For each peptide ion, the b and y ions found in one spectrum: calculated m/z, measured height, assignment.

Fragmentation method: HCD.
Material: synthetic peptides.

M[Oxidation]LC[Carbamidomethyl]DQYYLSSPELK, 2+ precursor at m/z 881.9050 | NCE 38
147.113 15 y1
260.197 50 y2
261.127 26 b2
389.239 6 y3
421.157 20 b3
486.292 100 y4
536.184 8 b4
573.324 31 y5
660.356 35 y6
664.243 4 b5
773.440 23 y7
827.306 4 b6
936.504 22 y8
1099.567 12 y9
1227.626 3 y10
1342.652 5 y11
1502.683 5 y12

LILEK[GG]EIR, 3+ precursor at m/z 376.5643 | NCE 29
175.119 46 y1
227.175 51 b2
288.203 44 y2
330.195 12 y4²⁺
340.259 3 b3
356.224 2 b5²⁺
417.246 67 y3
451.259 29 y6²⁺
659.383 98 y4
788.426 100 y5
901.510 19 y6

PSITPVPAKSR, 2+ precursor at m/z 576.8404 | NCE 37
175.119 7 y1
185.092 36 b2
262.151 3 y2
279.672 5 y5²⁺
298.176 14 b3
377.732 2 y7²⁺
399.224 6 b4
428.256 2 y8²⁺
461.283 1 y4
496.277 2 b5
558.336 32 y5
657.404 5 y6
754.457 100 y7
855.505 30 y8
968.589 11 y9
1055.621 15 y10